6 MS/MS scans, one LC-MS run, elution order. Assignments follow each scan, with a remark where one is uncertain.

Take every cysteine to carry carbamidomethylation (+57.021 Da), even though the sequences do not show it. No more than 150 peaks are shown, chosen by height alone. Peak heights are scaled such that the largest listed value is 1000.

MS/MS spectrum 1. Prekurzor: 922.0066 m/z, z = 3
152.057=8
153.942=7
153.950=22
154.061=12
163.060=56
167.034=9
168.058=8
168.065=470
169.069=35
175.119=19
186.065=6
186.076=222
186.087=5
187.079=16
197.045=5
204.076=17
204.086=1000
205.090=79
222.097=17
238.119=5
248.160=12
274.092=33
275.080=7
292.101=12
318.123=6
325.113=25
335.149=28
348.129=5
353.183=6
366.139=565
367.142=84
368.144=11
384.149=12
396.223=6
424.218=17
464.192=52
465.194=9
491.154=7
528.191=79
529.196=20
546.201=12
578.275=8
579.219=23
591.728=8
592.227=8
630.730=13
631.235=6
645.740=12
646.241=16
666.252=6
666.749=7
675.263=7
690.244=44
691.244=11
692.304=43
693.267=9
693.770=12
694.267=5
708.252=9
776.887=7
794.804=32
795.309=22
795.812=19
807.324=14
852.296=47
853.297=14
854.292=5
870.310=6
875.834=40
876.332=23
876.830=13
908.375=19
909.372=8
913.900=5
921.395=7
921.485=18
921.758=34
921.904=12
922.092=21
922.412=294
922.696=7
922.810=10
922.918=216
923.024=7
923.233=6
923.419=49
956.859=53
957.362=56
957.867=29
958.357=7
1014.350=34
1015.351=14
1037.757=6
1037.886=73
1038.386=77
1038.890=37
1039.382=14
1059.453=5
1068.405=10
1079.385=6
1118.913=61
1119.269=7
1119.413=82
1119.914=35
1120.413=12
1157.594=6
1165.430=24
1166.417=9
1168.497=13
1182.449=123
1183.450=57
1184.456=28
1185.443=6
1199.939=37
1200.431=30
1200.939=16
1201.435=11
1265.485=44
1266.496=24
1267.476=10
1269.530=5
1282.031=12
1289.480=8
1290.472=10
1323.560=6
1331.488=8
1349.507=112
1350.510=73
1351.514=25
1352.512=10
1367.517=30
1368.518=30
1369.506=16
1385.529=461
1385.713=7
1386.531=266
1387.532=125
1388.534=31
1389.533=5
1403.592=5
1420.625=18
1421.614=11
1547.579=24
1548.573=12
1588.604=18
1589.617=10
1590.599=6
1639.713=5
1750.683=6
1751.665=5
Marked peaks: 204.086 (HexNAc oxonium); 366.139 (HexHexNAc oxonium); 168.065 (HexNAc-2H2O oxonium); 1385.529 (Y1); 1386.531 (Y1 isotope); 186.076 (HexNAc-H2O oxonium); 1387.532 (Y1 2nd isotope); 1182.449 (Y0); 367.142 (HexHexNAc oxonium isotope); 528.191 (Hex2HexNAc oxonium); 205.090 (HexNAc oxonium isotope); 1038.386 (Y5++ isotope); 1037.886 (Y5++); 1183.450 (Y0 isotope); 957.362 (Y4++ isotope); 956.859 (Y4++); 464.192 (y3); 692.304 (y5); 875.834 (Y3++); 1038.890 (Y5++ 2nd isotope); 169.069 (HexNAc-2H2O oxonium isotope); 794.804 (Y2++); 1388.534 (Y1 3rd isotope); 957.867 (Y4++ 2nd isotope); 1184.456 (Y0 2nd isotope); 335.149 (y2); 579.219 (y4); 876.332 (Y3++ isotope); 795.309 (Y2++ isotope); 529.196 (Hex2HexNAc oxonium isotope); 908.375 (y7); 175.119 (y1); 795.812 (Y2++ 2nd isotope); 1588.604 (Y2); 187.079 (HexNAc-H2O oxonium isotope); 807.324 (y6); 876.830 (Y3++ 2nd isotope); 368.144 (HexHexNAc oxonium 2nd isotope); 1589.617 (Y2 isotope); 1068.405 (y8); 465.194 (y3 isotope); 909.372 (y7 isotope)
Leading candidate: NCTDIDECR, glycosylated (about 1582 Da of glycan, composition uncertain) (confidence 90%)

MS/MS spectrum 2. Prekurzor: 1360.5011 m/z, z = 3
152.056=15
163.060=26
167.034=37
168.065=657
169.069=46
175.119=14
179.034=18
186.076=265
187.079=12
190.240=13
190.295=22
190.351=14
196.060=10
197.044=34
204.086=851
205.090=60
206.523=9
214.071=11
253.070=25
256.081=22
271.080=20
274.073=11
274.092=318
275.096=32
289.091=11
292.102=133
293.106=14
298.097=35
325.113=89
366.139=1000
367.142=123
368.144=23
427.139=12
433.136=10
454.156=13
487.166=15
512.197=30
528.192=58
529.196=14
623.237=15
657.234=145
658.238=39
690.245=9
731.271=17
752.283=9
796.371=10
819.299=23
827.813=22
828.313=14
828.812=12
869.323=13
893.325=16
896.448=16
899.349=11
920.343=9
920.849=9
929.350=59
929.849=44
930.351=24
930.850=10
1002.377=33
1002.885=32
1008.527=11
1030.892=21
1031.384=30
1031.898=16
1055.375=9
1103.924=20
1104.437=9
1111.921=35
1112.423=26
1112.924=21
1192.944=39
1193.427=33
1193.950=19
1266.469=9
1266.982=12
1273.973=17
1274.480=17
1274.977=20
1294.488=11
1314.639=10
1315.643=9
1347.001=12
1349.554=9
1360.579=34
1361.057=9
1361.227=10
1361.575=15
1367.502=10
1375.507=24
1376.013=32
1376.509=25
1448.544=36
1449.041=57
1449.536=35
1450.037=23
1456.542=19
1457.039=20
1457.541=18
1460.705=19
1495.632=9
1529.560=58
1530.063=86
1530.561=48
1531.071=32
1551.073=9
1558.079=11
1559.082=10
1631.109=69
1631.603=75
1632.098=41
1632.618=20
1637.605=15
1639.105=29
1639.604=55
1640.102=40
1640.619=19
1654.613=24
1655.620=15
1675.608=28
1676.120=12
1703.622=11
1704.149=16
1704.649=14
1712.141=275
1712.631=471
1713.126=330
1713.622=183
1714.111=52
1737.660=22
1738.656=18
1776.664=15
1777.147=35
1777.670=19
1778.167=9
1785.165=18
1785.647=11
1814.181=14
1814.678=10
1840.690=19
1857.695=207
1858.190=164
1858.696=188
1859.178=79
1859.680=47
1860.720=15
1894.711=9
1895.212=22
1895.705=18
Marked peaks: 366.139 (HexHexNAc oxonium); 204.086 (HexNAc oxonium); 168.065 (HexNAc-2H2O oxonium); 274.092 (NeuAc-H2O oxonium); 186.076 (HexNAc-H2O oxonium); 1857.695 (Y1); 1858.696 (Y1 isotope); 657.234 (HexHexNAcNeuAc oxonium); 292.102 (NeuAc oxonium); 367.142 (HexHexNAc oxonium isotope); 205.090 (HexNAc oxonium isotope); 929.350 (Y1++); 528.192 (Hex2HexNAc oxonium); 169.069 (HexNAc-2H2O oxonium isotope); 929.849 (Y1++ isotope); 1192.944 (Y4++); 658.238 (HexHexNAcNeuAc oxonium isotope); 298.097 (b2); 1111.921 (Y3++); 1002.377 (Y1+Fuc++); 1002.885 (Y1+Fuc++ isotope); 275.096 (NeuAc-H2O oxonium isotope); 512.197 (HexHexNAcFuc oxonium); 1112.423 (Y3++ isotope); 930.351 (Y1++ 2nd isotope); 1654.613 (Y0); 368.144 (HexHexNAc oxonium 2nd isotope); 827.813 (Y0++); 1030.892 (Y2++); 1112.924 (Y3++ 2nd isotope); 1103.924 (Y2+Fuc++); 1274.977 (Y5++ 2nd isotope); 1274.480 (Y5++ isotope); 1273.973 (Y5++); 623.237 (y5); 1655.620 (Y0 isotope); 529.196 (Hex2HexNAc oxonium isotope); 175.119 (y1); 293.106 (NeuAc oxonium isotope); 828.313 (Y0++ isotope); 427.139 (b3); 828.812 (Y0++ 2nd isotope); 187.079 (HexNAc-H2O oxonium isotope); 899.349 (y7); 214.071 (b3++); 930.850 (Y1++ 3rd isotope)
Leading candidate: CHEGN[+2424.8671]GTFECGACR (confidence 90%)
Intensity explained: 57%
Backbone bonds with an ion: 5 of 13

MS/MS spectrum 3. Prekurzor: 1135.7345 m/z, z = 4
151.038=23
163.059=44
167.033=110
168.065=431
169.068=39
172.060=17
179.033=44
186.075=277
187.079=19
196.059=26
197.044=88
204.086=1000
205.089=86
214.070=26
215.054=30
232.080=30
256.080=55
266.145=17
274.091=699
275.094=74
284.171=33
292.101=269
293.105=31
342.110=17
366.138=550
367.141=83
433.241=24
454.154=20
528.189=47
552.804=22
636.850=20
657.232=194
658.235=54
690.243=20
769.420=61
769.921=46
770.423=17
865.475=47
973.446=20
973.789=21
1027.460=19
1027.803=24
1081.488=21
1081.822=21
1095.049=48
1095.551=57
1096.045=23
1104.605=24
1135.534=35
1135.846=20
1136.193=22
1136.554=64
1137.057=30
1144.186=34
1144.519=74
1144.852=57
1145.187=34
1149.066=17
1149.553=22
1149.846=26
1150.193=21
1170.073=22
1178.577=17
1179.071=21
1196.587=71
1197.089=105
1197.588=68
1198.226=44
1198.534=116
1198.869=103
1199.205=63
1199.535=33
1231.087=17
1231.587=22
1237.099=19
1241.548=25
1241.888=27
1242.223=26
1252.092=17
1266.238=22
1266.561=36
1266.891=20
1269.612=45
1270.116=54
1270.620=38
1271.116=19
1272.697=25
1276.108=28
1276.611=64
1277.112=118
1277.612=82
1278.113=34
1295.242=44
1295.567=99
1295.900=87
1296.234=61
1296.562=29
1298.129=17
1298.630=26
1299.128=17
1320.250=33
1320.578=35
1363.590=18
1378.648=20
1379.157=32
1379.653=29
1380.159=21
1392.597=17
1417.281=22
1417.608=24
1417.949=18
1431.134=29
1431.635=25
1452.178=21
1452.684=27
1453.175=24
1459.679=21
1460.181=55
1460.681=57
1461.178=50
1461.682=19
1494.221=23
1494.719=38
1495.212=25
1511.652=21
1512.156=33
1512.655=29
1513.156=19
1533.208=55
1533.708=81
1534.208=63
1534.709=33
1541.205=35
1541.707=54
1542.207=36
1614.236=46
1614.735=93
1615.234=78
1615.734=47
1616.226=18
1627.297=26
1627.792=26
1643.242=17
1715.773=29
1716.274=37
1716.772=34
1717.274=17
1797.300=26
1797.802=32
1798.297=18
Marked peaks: no assignments
Leading candidate: no confident match

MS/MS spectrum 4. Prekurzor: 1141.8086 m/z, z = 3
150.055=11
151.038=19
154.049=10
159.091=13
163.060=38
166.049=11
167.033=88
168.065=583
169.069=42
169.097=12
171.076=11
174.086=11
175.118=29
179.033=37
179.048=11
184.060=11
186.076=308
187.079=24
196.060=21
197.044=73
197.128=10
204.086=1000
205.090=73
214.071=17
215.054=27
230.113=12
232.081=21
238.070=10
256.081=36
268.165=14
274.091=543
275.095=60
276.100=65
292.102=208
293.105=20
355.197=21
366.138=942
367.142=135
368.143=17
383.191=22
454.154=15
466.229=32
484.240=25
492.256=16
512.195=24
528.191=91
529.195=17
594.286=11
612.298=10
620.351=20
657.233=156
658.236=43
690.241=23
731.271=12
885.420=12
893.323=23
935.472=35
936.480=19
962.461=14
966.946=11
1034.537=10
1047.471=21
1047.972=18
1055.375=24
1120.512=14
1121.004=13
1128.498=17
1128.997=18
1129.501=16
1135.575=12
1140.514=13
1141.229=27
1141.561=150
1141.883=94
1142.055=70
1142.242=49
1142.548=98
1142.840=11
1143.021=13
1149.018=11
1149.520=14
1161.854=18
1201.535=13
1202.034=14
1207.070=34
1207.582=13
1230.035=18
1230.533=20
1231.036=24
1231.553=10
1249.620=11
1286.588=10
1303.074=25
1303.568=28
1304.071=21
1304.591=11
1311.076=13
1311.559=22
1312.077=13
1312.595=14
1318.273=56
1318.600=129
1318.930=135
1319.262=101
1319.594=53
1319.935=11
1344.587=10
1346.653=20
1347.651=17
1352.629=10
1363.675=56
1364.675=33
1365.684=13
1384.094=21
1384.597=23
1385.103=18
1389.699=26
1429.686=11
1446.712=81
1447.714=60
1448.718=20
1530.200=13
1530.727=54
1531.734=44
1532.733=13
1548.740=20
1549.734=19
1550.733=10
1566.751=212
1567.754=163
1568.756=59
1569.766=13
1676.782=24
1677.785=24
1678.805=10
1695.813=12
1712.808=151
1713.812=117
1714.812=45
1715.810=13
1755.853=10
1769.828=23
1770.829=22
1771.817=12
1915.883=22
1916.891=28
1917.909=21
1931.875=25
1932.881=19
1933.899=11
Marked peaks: 204.086 (HexNAc oxonium); 366.138 (HexHexNAc oxonium); 168.065 (HexNAc-2H2O oxonium); 274.091 (NeuAc-H2O oxonium); 186.076 (HexNAc-H2O oxonium); 1566.751 (Y1); 292.102 (NeuAc oxonium); 1567.754 (Y1 isotope); 657.233 (HexHexNAcNeuAc oxonium); 1712.808 (Y1+Fuc); 367.142 (HexHexNAc oxonium isotope); 1713.812 (Y1+Fuc isotope); 528.191 (Hex2HexNAc oxonium); 205.090 (HexNAc oxonium isotope); 275.095 (NeuAc-H2O oxonium isotope); 1568.756 (Y1 2nd isotope); 1363.675 (Y0); 1714.812 (Y1+Fuc 2nd isotope); 658.236 (HexHexNAcNeuAc oxonium isotope); 169.069 (HexNAc-2H2O oxonium isotope); 935.472 (y7); 1364.675 (Y0 isotope); 175.118 (y1); 1916.891 (Y2+Fuc isotope); 1931.875 (Y3); 512.195 (HexHexNAcFuc oxonium); 187.079 (HexNAc-H2O oxonium isotope); 1769.828 (Y2); 1915.883 (Y2+Fuc); 1770.829 (Y2 isotope); 1047.471 (Y4++); 1917.909 (Y2+Fuc 2nd isotope); 293.105 (NeuAc oxonium isotope); 620.351 (y5); 936.480 (y7 isotope); 1932.881 (Y3 isotope); 1128.997 (Y5++ isotope); 1047.972 (Y4++ isotope); 529.195 (Hex2HexNAc oxonium isotope); 368.143 (HexHexNAc oxonium 2nd isotope); 1128.498 (Y5++); 1129.501 (Y5++ 2nd isotope); 1715.810 (Y1+Fuc 3rd isotope); 159.091 (Imm-W); 1365.684 (Y0 2nd isotope); 1569.766 (Y1 3rd isotope); 1135.575 (y9); 885.420 (Y2++); 1249.620 (y10); 1933.899 (Y3 2nd isotope)
Leading candidate: N[+2059.7349]NTVWEFANIR (confidence 90%)
Intensity explained: 66%
Backbone bonds with an ion: 5 of 10

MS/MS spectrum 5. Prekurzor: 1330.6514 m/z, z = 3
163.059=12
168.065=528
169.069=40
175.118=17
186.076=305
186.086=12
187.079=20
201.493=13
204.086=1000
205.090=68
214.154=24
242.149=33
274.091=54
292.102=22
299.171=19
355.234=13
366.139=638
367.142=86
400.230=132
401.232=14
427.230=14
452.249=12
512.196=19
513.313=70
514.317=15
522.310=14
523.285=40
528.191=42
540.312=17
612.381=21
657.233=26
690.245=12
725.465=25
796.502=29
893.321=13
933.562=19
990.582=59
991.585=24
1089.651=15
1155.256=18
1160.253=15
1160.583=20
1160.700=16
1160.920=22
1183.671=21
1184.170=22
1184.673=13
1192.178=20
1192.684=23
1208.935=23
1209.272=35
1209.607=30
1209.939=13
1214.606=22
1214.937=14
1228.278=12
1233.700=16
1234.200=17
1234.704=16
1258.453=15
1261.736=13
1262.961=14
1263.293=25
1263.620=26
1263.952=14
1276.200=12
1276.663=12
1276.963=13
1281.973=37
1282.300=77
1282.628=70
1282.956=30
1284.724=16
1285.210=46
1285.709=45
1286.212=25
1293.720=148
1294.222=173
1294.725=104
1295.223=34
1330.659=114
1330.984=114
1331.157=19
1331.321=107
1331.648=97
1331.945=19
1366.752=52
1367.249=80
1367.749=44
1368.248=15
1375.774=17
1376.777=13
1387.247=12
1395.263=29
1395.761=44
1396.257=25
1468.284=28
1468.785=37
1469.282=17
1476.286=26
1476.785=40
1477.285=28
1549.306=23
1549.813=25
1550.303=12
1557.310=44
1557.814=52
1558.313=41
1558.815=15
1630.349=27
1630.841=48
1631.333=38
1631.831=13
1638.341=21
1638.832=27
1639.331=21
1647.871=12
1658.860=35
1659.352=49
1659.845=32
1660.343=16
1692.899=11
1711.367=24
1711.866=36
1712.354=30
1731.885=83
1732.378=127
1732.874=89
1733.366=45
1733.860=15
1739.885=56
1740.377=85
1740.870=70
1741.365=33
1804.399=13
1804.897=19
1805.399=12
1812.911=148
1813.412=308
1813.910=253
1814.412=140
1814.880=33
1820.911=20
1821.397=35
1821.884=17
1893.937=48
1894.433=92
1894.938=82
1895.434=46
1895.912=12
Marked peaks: 204.086 (HexNAc oxonium); 366.139 (HexHexNAc oxonium); 168.065 (HexNAc-2H2O oxonium); 186.076 (HexNAc-H2O oxonium); 1294.222 (Y1++ isotope); 1293.720 (Y1++); 400.230 (y4); 1294.725 (Y1++ 2nd isotope); 367.142 (HexHexNAc oxonium isotope); 1367.249 (Y1+Fuc++ isotope); 513.313 (y5); 205.090 (HexNAc oxonium isotope); 990.582 (y10); 1366.752 (Y1+Fuc++); 1557.814 (Y4++ isotope); 1557.310 (Y4++); 1395.761 (Y2++ isotope); 1367.749 (Y1+Fuc++ 2nd isotope); 528.191 (Hex2HexNAc oxonium); 1558.313 (Y4++ 2nd isotope); 1476.785 (Y3++ isotope); 169.069 (HexNAc-2H2O oxonium isotope); 523.285 (b5-NH3); 1468.785 (Y2+Fuc++ isotope); 1295.223 (Y1++ 3rd isotope); 242.149 (b2); 796.502 (y8); 1395.263 (Y2++); 1477.285 (Y3++ 2nd isotope); 1468.284 (Y2+Fuc++); 1638.832 (Y5++ isotope); 1476.286 (Y3++); 1396.257 (Y2++ 2nd isotope); 725.465 (y7); 991.585 (y10 isotope); 214.154 (a2); 1192.684 (Y0++ isotope); 1638.341 (Y5++); 1639.331 (Y5++ 2nd isotope); 612.381 (y6); 1192.178 (Y0++); 187.079 (HexNAc-H2O oxonium isotope); 299.171 (int. INA); 512.196 (HexHexNAcFuc oxonium); 933.562 (y9); 175.118 (y1); 1375.774 (y14); 1469.282 (Y2+Fuc++ 2nd isotope); 540.312 (b5); 514.317 (y5 isotope); 1368.248 (Y1+Fuc++ 3rd isotope); 1558.815 (Y4++ 3rd isotope); 1089.651 (y11); 427.230 (int. NALQ); 401.232 (y4 isotope); 1376.777 (y14 isotope); 355.234 (b3); 1261.736 (y13); 186.086 (int. NA); 452.249 (b4-NH3)
Leading candidate: QLINALQINNTAVGHALVLPAGR, glycosylated (about 1607 Da of glycan, composition uncertain) (confidence 90%)

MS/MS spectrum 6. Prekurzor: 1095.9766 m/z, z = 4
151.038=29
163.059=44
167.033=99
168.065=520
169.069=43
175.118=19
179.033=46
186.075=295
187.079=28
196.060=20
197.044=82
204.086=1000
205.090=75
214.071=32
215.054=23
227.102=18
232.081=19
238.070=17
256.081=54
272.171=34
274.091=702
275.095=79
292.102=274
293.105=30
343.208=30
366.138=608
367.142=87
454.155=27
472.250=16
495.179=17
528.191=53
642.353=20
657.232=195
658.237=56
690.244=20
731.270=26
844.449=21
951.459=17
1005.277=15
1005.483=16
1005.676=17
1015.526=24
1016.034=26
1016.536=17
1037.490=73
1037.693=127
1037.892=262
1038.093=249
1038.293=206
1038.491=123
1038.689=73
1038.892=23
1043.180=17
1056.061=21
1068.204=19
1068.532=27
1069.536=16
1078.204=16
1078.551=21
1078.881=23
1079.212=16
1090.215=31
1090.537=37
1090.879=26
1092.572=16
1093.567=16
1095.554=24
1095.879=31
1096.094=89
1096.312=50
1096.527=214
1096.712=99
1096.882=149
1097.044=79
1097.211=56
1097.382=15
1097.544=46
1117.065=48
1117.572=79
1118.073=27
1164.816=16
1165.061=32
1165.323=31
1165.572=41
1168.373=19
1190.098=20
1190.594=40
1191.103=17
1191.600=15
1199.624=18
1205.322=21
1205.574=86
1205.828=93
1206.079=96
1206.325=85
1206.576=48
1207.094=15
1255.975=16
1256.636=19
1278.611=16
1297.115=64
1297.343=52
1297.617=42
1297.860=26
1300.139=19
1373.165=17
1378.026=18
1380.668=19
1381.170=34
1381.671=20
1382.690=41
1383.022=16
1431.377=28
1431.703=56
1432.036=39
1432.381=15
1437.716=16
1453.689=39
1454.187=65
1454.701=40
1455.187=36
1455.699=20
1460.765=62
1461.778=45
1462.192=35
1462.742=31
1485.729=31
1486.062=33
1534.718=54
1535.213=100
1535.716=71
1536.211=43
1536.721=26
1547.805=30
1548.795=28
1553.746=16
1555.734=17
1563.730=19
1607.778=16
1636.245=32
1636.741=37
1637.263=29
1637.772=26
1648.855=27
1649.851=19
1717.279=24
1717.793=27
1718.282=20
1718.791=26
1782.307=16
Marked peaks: 204.086 (HexNAc oxonium); 274.091 (NeuAc-H2O oxonium); 366.138 (HexHexNAc oxonium); 168.065 (HexNAc-2H2O oxonium); 186.075 (HexNAc-H2O oxonium); 292.102 (NeuAc oxonium); 657.232 (HexHexNAcNeuAc oxonium); 367.142 (HexHexNAc oxonium isotope); 275.095 (NeuAc-H2O oxonium isotope); 1117.572 (Y1++ isotope); 205.090 (HexNAc oxonium isotope); 1460.765 (y14); 658.237 (HexHexNAcNeuAc oxonium isotope); 528.191 (Hex2HexNAc oxonium); 1117.065 (Y1++); 1461.778 (y14 isotope); 169.069 (HexNAc-2H2O oxonium isotope); 1190.594 (Y1+Fuc++ isotope); 1381.170 (Y4++ isotope); 272.171 (y2); 343.208 (y3); 1547.805 (y15); 293.105 (NeuAc oxonium isotope); 187.079 (HexNAc-H2O oxonium isotope); 1118.073 (Y1++ 2nd isotope); 1648.855 (y16); 1016.034 (Y0++ isotope); 1015.526 (Y0++); 844.449 (y8); 1381.671 (Y4++ 2nd isotope); 1190.098 (Y1+Fuc++); 642.353 (y6); 175.118 (y1); 1649.851 (y16 isotope); 1380.668 (Y4++); 1016.536 (Y0++ 2nd isotope); 1191.103 (Y1+Fuc++ 2nd isotope); 1093.567 (y10 isotope); 1092.572 (y10); 472.250 (y4); 1191.600 (Y1+Fuc++ 3rd isotope)
Leading candidate: GPN[+2350.8304]LTSPASITFTTGLEAPR (confidence 90%)
Intensity explained: 49%
Backbone bonds with an ion: 10 of 19

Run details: The digestion used trypsin. MS2 fragmentation method: HCD.